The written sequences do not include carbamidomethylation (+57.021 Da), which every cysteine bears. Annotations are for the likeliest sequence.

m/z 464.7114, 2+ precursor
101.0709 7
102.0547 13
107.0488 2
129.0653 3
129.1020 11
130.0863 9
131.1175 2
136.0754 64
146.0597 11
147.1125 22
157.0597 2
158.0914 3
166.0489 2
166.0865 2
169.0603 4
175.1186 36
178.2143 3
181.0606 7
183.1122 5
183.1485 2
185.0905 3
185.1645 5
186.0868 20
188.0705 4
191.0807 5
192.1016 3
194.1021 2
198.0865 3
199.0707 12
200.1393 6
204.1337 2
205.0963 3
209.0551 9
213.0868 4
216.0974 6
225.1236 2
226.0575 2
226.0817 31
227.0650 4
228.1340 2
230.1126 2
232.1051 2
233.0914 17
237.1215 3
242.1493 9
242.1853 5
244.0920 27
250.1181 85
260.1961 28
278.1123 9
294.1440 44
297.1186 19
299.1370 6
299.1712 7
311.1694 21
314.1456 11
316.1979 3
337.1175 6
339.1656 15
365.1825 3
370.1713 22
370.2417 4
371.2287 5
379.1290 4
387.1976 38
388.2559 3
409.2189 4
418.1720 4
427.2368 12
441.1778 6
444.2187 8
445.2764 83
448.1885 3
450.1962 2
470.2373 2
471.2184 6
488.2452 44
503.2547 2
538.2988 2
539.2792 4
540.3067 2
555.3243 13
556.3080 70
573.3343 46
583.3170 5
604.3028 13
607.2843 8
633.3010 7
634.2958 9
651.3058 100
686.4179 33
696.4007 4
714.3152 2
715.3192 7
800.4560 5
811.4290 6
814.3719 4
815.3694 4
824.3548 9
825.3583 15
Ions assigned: 651.31 y5; 250.12 a2; 136.08 imm. Y; 488.25 y4; 387.20 y3; 175.12 y1; 370.17 y3-17; 278.11 b2; 633.30 y5-18; 471.22 y4-17; 441.18 b3; 815.37 y6 13C; 814.37 y6; 158.09 y1-17; 470.24 y4-18
Leading candidate: NYYTPDR - near certain
Modifications: none
Formula: C41H57N11O14
Precursor mass error: -0.4 ppm
Bond coverage: 5 of 6
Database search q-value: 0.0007
Residues whose order the peaks leave open: P5-D6

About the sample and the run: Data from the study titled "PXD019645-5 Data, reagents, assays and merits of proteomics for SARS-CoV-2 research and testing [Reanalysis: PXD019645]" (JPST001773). Proteins were cut into peptides with trypsin. Spectrometer: Orbitrap Fusion Lumos.